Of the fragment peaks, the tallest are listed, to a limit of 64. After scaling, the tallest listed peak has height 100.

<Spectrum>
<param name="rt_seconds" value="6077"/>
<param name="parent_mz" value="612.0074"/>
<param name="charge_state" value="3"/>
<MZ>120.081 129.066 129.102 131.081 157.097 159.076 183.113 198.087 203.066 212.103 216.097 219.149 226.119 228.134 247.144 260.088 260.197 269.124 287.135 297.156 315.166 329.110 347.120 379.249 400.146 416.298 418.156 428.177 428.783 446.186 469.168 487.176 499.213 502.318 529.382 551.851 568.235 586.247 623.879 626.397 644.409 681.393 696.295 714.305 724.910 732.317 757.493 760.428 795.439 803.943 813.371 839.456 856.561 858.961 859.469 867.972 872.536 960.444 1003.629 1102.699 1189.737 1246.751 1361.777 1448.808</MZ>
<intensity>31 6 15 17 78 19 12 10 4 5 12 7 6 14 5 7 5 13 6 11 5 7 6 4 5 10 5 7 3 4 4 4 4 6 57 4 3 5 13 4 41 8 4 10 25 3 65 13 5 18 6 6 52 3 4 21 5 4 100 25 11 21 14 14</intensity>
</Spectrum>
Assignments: 260.20 is y(2) +KL, 416.30 is y(3) +R, 529.38 is y(4) +L, 644.41 is y(5) +D, 757.49 is y(6) +L, 379.25 is y(6)^2+, 856.56 is y(7) +V, 428.78 is y(7)^2+, 1003.63 is y(8) +F, 502.32 is y(8)^2+, 1102.70 is y(9) +V, 551.85 is y(9)^2+, 1189.74 is y(10) +S, 1246.75 is y(11) +G, 623.88 is y(11)^2+, 1361.78 is y(12) +D, 681.39 is y(12)^2+, 1448.81 is y(13) +S, 724.91 is y(13)^2+, 760.43 is y(14)^2+ +A, 803.94 is y(15)^2+ +S, 839.46 is y(16)^2+ +A, 867.97 is y(17)^2+ +G, 157.10 is b(2) +VG, 228.13 is b(3) +A, 315.17 is b(4) +S, 732.32 is b(9), 626.40 is y(5)-18, 858.96 is y(17)-18^2+, 297.16 is b(4)-18, 714.31 is b(9)-18, 813.37 is b(10)-18, 960.44 is b(11)-18, 129.10 is a(2), 129.07 is GA internal, 131.08 is AS-28 internal, 159.08 is AS internal, 198.09 is GAS-18 internal, 203.07 is SD internal, 216.10 is GAS internal, 219.15 is VF-28 internal, 247.14 is VF internal, 260.09 is SDG internal, 287.14 is GASA internal, 347.12 is SDGS internal, 120.08 is imm(F), 859.47 is y(17)-18^2+ iso1
Rank 1: VGASASDGSVFVLDLRKL [99%]
Modified residues: none
Elemental formula: C81H136N22O26
Calculated monoisotopic mass: 1832.9996 Da
Precursor error: +0.4 ppm
Taxon: Trichoplusia ni
Observed mass: 1833.000 Da
Order taken from the database: K17-L18

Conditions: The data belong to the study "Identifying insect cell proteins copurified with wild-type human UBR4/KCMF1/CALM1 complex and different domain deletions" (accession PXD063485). The sample is from Trichoplusia ni. Human UBR4/KCMF1/CALM1 E4 ubiquitin ligase complexes (wild type and deletions of the KCMF1 ZZ-DZB domain, the UBR4 BS2 domain or the UBR4 UBL domain) were purified from insect cells. LC-MS identified insect proteins that copurify with the complexes, looking for proteins lost on domain deletion. Digests with three proteases were used to map the native N-termini of the copurified proteins. Each run is a combined search result covering several complex variants. Complexes overexpressed in High Five cells, purified by HisTrap and size-exclusion chromatography; in-solution urea denaturation, DTT/IAA, digestion with trypsin, LysC or AspN (semi-specific N-terminal search); Orbitrap Exploris 480. Recorded for this sample: strain: High Five cells; material: purified recombinant human UBR4/KCMF1/CALM1 complex with copurified insect proteins; extract: HisTrap affinity and size-exclusion purification. The sample was digested using trypsin. These are HCD spectra acquired on Orbitrap Exploris 480.